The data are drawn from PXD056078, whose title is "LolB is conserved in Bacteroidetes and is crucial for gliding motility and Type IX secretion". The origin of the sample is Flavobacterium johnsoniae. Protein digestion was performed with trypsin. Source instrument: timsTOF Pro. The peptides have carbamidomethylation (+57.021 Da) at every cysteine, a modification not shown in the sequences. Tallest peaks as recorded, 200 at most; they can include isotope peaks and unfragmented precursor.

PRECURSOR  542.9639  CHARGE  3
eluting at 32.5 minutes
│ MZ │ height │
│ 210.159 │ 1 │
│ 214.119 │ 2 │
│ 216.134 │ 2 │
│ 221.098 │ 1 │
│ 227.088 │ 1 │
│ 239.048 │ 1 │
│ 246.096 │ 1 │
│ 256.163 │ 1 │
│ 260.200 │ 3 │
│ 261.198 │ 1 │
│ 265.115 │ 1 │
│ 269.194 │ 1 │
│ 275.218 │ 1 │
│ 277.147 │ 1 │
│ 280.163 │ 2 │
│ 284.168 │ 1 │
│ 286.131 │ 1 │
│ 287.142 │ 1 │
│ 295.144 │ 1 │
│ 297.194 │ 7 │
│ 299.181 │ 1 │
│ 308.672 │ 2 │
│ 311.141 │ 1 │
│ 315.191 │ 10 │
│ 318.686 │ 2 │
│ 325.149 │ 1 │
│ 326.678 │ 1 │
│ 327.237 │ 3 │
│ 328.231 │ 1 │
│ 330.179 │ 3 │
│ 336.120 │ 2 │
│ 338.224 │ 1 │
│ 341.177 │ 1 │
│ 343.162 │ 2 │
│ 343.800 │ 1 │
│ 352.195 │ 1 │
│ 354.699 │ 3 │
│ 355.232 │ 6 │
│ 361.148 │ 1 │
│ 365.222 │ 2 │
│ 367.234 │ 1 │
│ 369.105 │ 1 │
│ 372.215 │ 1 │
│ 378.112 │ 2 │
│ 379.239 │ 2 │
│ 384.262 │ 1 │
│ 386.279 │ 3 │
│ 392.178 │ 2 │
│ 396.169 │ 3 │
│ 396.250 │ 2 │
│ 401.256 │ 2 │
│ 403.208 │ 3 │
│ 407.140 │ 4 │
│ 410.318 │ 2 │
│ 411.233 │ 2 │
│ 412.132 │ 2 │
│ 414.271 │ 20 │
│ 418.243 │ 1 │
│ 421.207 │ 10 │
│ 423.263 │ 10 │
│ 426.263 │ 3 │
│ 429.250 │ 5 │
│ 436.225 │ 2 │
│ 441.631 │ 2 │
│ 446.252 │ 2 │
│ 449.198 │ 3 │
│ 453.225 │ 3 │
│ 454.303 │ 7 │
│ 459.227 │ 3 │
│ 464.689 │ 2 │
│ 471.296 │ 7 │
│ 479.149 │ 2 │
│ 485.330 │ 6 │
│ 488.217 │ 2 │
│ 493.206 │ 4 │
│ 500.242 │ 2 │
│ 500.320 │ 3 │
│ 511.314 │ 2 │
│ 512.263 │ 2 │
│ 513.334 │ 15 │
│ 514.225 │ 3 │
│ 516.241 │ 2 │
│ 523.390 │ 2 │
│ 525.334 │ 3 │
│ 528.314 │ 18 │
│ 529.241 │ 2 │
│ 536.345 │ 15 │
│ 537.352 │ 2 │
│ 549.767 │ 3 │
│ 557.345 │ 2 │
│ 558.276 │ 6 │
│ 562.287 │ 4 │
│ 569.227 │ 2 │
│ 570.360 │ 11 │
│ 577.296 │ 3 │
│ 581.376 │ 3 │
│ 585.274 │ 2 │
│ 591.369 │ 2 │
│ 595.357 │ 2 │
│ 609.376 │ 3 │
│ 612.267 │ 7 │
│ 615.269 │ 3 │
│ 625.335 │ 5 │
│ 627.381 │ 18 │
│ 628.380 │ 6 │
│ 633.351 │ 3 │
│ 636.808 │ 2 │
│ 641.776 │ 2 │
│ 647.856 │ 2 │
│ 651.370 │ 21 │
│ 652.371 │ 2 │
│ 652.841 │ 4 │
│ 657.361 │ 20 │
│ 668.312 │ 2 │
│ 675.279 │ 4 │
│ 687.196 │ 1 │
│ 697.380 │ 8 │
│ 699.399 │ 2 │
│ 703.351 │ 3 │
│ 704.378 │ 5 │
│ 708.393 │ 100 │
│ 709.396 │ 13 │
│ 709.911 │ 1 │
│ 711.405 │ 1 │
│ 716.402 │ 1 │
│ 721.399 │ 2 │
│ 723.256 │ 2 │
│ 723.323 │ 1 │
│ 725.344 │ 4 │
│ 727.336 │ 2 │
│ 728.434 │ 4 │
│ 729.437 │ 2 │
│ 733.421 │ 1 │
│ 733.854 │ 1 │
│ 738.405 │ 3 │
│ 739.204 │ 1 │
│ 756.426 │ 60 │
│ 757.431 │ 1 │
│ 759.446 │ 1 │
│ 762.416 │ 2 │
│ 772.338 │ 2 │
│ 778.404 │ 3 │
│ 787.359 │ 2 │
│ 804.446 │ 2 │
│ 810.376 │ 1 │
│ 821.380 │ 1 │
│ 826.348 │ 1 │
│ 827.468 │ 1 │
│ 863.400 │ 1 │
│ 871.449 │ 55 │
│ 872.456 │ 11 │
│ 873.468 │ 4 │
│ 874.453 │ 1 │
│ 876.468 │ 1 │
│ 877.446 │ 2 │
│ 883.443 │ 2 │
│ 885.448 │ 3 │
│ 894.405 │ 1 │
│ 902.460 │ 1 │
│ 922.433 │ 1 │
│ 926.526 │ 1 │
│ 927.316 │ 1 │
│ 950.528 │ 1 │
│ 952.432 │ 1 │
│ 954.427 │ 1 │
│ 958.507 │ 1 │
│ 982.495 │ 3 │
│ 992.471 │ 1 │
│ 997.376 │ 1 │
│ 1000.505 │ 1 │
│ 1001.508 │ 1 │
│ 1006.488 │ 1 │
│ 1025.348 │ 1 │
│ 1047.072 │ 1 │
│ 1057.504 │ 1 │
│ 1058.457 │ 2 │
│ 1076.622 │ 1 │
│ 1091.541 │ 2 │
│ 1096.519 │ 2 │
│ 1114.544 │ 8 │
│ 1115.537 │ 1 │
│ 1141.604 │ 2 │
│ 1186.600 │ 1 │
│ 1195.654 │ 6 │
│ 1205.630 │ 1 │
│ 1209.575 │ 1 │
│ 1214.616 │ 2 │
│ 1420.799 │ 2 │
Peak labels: internal VGG (214.119), b2 (216.134), internal VVG (256.163), y2 (260.200), b3-H2O (297.194), internal KVV (327.237), internal YGD (336.120), internal VGGE (343.162), y6²⁺ (354.699), internal VVVG (355.232), a4 (386.279), internal DLY (392.178), b4 (414.271), y3 (423.263), y7²⁺ (436.225), b5 (513.334), y4 (536.345), y4 M+1 (537.352), b6 (570.360), b7-H2O (609.376), b7 (627.381), b7 M+1 (628.380), y5-H2O (633.351), y5 (651.370), y5 M+1 (652.371), y13-H2O²⁺ (697.380), y6 (708.393), y6 M+1 (709.396), a8 (728.434), a8 M+1 (729.437), b8-H2O (738.405), b8 (756.426), b8 M+1 (757.431), y7 (871.449), y7 M+1 (872.456), b9-NH3 (902.460), b10-H2O (958.507), y8-H2O (982.495), y8 (1000.505), y8 M+1 (1001.508), b11 (1091.541), y10-H2O (1096.519), y10 (1114.544), b12-H2O (1186.600)
Top hit: SKVVVGGEYGDLYIK
Conf.: 99%
Modifications: none
Formula: C75H119N17O23
Theoretical neutral mass: 1625.8665 Da
Mass error: +2.1 ppm
Explained intensity: 57%
Backbone bonds with an ion: 11 of 14
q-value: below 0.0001
Measured neutral mass: 1625.870 Da
Order taken from the database: S1-K2, I14-K15